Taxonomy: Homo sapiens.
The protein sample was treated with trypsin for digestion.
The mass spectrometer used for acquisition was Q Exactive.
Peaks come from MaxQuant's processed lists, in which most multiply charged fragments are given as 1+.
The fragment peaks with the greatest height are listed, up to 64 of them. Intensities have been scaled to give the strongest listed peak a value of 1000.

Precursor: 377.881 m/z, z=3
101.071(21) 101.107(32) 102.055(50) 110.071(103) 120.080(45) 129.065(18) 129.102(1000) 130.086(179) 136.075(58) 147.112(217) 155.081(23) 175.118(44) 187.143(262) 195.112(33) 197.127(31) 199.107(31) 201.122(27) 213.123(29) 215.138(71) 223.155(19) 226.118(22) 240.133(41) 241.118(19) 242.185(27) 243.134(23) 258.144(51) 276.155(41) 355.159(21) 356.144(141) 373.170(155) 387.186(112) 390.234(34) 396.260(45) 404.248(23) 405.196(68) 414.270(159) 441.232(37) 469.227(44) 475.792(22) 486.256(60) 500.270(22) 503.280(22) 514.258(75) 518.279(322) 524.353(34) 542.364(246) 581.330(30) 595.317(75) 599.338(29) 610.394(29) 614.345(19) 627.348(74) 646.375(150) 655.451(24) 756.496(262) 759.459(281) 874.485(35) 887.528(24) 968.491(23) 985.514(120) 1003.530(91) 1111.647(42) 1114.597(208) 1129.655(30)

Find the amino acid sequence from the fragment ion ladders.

Precursor record: m/z 377.881 | charge 3+ | neutral mass 1130.621 Da.

Take water plus a proton (19.018) as the start and read the y series from the C-terminus:
y1 147.112: +128.094 = K
y2 276.155: +129.043 = E
y3 405.196: +129.041 = E
y4 518.279: +113.083 = L/I
y5 646.375: +128.096 = K
y6 759.459: +113.084 = L/I
y7 874.485: +115.026 = D
y8 1003.530: +129.045 = E
How far from the last y ion to MH+? 128.10 = K

b series, read from the N-terminus, starting from a proton (1.007):
b2 258.144: +257.137 = a gap that could be E + K, or R + T
b3 373.170: +115.026 = D
b4 486.256: +113.086 = L/I
b5 614.345: +128.089 = K
b? 985.514: +371.169 = a gap, left open
Interval from the last b ion to the full peptide (MH+ less H2O): 128.10 = K

Matched peptide: KEDIKLEEK. Calculated mass: 1130.618 Da. The mass differences alone cannot distinguish L from I.

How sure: 99%
Fragment assignments: 101.11 = a1, 102.06 = E immonium, 129.10 = y1-H2O, 130.09 = y1-NH3, 147.11 = y1, 240.13 = b2-H2O, 241.12 = b2-NH3, 258.14 = b2, 276.16 = y2, 355.16 = b3-H2O, 356.14 = b3-NH3, 373.17 = b3, 387.19 = y3-H2O, 405.20 = y3, 469.23 = b4-NH3, 486.26 = b4, 500.27 = y4-H2O, 518.28 = y4, 614.35 = b5, 646.38 = y5, 759.46 = y6, 874.49 = y7, 968.49 = b8-NH3, 985.51 = b8, 1003.53 = y8